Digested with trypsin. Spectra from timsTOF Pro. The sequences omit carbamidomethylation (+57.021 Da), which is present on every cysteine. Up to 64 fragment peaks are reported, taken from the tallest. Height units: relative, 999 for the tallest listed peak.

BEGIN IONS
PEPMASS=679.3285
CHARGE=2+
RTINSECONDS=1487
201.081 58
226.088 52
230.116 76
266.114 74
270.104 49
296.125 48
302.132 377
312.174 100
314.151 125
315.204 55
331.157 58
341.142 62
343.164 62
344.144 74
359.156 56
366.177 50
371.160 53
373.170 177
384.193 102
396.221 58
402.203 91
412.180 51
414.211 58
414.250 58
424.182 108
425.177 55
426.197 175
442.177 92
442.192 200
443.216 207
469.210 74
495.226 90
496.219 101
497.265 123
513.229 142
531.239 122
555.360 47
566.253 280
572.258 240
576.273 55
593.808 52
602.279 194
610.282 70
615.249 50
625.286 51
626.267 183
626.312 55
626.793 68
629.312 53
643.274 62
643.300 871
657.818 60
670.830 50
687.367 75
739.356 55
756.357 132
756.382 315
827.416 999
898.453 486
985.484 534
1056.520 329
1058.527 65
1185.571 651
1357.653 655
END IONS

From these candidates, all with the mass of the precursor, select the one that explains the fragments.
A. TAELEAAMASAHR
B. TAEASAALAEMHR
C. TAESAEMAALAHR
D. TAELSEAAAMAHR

The answer is TAEASAALAEMHR, option B. Matched fragment ions of the b and y series: 4 for A, 15 for B, 5 for C and 4 for D.

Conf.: very strong, 99%
Peak labels: 302.132 b3 | 312.174 y2 | 359.156 internal AEAS | 373.170 b4 | 414.211 y7++ | 442.192 b5-H2O | 443.216 y3 | 513.229 b6-H2O | 531.239 b6 | 572.258 y4 | 602.279 b7 | 625.286 y5-H2O | 626.267 y5-NH3 | 643.300 y5 | 739.356 y6-NH3 | 756.382 y6 | 827.416 y7 | 898.453 y8 | 985.484 y9 | 1056.520 y10 | 1185.571 y11 | 1357.653 parent